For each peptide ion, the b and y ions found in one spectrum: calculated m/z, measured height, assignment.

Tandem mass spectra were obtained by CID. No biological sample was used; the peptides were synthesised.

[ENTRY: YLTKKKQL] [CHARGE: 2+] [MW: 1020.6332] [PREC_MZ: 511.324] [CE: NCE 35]
Peak m/z	Abund	label
258.679	7	y4^2+
260.160	116	y2
277.155	218	b2
322.726	25	y5^2+
373.250	463	y6^2+
378.202	109	b3
381.747	106	b6^2+
388.255	153	y3
429.792	214	y7^2+
445.777	999	b7^2+
506.297	13	b4
516.350	63	y4
634.392	114	b5
644.445	180	y5
745.493	731	y6
762.487	213	b6
858.577	24	y7
890.546	22	b7
END

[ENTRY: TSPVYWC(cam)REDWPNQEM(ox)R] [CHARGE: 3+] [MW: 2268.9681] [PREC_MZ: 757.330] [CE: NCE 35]
Peak m/z	Abund	label
226.102	2	y3^2+
286.140	9	b3
290.131	3	y4^2+
322.154	23	y2
347.153	3	y5^2+
385.208	31	b4
395.679	211	y6^2+
451.197	13	y3
488.719	106	y7^2+
546.232	11	y8^2+
548.271	37	b5
579.255	35	y4
590.266	24	b9^2+
647.780	122	b10^2+
688.804	136	y10^2+
693.298	135	y5
734.351	105	b6
740.819	321	b11^2+
768.820	89	y11^2+
789.346	19	b12^2+
790.351	327	y6
846.367	17	b13^2+
861.859	373	y12^2+
894.381	15	b7
910.396	52	b14^2+
943.391	557	y13^2+
974.918	16	b15^2+
976.431	92	y7
992.925	53	y14^2+
1041.451	999	y15^2+
1048.435	16	b16^2+
1050.483	10	b8
1084.968	16	y16^2+
1091.458	17	y8
1179.525	14	b9
1220.500	9	y9
1294.552	41	b10
1480.631	57	b11
END

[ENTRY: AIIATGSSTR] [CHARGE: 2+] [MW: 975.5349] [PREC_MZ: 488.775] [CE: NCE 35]
Peak m/z	Abund	label
175.119	29	y1
185.128	333	b2
254.130	13	y5^2+
276.167	86	y2
298.213	426	b3
304.654	7	y6^2+
340.172	7	y7^2+
363.199	229	y3
369.250	394	b4
396.714	966	y8^2+
450.231	315	y4
453.256	66	y9^2+
470.297	684	b5
507.252	924	y5
527.319	142	b6
608.300	875	y6
614.351	161	b7
679.337	999	y7
701.383	101	b8
792.421	857	y8
802.430	24	b9
905.505	1	y9
END

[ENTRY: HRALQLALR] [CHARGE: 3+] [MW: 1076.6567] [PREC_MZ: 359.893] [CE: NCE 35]
Peak m/z	Abund	label
144.605	2	y2^2+
147.587	61	b2^2+
175.119	422	y1
180.124	12	y3^2+
183.106	69	b3^2+
236.666	39	y4^2+
239.648	126	b4^2+
288.203	233	y2
294.167	32	b2
300.695	10	y5^2+
303.677	999	b5^2+
359.240	2	y3
360.219	7	b6^2+
365.204	27	b3
392.756	6	y7^2+
395.738	145	b7^2+
452.280	63	b8^2+
470.806	253	y8^2+
472.324	716	y4
478.288	195	b4
600.383	68	y5
606.347	156	b5
713.467	9	y6
719.431	11	b6
784.504	10	y7
790.468	11	b7
END

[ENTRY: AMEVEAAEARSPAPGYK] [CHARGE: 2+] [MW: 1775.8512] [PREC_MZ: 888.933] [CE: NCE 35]
Peak m/z	Abund	label
310.176	34	y2
332.127	58	b3
367.198	42	y3
431.196	35	b4
438.240	2	y8^2+
464.250	632	y4
473.759	4	y9^2+
535.287	28	y5
538.280	18	y10^2+
560.238	29	b5
573.266	20	b11^2+
609.317	142	y12^2+
621.793	4	b12^2+
631.276	52	b6
632.340	148	y6
657.311	20	b13^2+
673.839	107	y13^2+
702.313	57	b7
705.838	16	b14^2+
719.372	154	y7
723.373	242	y14^2+
734.348	13	b15^2+
787.894	135	y15^2+
815.880	59	b16^2+
831.355	70	b8
853.414	37	y16^2+
875.473	147	y8
902.392	31	b9
946.510	378	y9
1058.494	254	b10
1075.553	268	y10
1145.526	200	b11
1146.590	374	y11
1217.627	289	y12
1242.578	22	b12
1313.615	999	b13
1346.670	172	y13
1410.668	10	b14
1445.738	39	y14
1467.690	50	b15
1574.781	17	y15
1630.753	79	b16
END

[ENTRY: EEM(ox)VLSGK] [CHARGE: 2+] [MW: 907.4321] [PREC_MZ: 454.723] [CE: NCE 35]
Peak m/z	Abund	label
147.113	40	y1
204.134	165	y2
259.092	33	b2
291.166	999	y3
325.681	97	y6^2+
390.202	37	y7^2+
404.250	964	y4
406.128	57	b3
503.319	200	y5
505.196	21	b4
618.280	35	b5
650.354	81	y6
705.312	10	b6
762.334	16	b7
779.397	6	y7
END

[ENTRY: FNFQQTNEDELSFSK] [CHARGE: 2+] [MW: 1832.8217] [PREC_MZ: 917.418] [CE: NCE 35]
Peak m/z	Abund	label
262.119	47	b2
381.213	192	y3
409.187	142	b3
413.203	2	y7^2+
468.245	455	y4
534.746	4	y9^2+
537.246	158	b4
581.329	223	y5
585.270	19	y10^2+
649.299	49	y11^2+
665.304	236	b5
710.372	209	y6
713.328	149	y12^2+
766.352	112	b6
786.862	792	y13^2+
825.399	342	y7
843.884	49	y14^2+
880.395	62	b7
954.441	264	y8
1009.437	96	b8
1068.484	594	y9
1124.464	96	b9
1169.532	999	y10
1253.507	99	b10
1297.591	745	y11
1366.591	193	b11
1425.649	252	y12
1453.623	79	b12
1572.718	157	y13
1600.691	75	b13
1686.761	30	y14
1687.724	41	b14
END

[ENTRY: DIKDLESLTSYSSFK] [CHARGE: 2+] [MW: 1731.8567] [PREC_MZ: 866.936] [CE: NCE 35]
Peak m/z	Abund	label
294.181	25	y2
357.213	62	b3
381.213	47	y3
401.203	9	b7^2+
410.198	5	y7^2+
466.740	9	y8^2+
468.245	196	y4
472.240	123	b4
508.269	4	b9^2+
510.256	5	y9^2+
585.324	130	b5
631.309	195	y5
631.319	195	y11^2+
633.317	15	b11^2+
714.367	198	b6
718.341	195	y6
720.349	49	b13^2+
752.880	899	y13^2+
801.399	96	b7
809.422	999	y14^2+
819.388	382	y7
914.483	151	b8
932.472	143	y8
1015.531	72	b9
1019.504	549	y9
1102.563	58	b10
1148.547	401	y10
1261.631	223	y11
1265.626	85	b11
1352.658	37	b12
1376.658	394	y12
1439.690	22	b13
1504.753	28	y13
1586.758	46	b14
END

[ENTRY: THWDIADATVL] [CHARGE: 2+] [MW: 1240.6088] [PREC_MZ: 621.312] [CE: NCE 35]
Peak m/z	Abund	label
231.170	96	y2
239.114	14	b2
327.156	1	b5^2+
332.218	28	y3
403.255	26	y4
425.193	18	b3
455.706	6	b8^2+
506.230	287	b9^2+
518.282	32	y5
540.220	16	b4
555.764	999	b10^2+
570.788	38	y10^2+
589.319	59	y6
653.304	69	b5
702.403	5	y7
724.341	84	b6
817.430	7	y8
839.368	56	b7
910.405	75	b8
1003.509	10	y9
1011.453	307	b9
1110.521	61	b10
END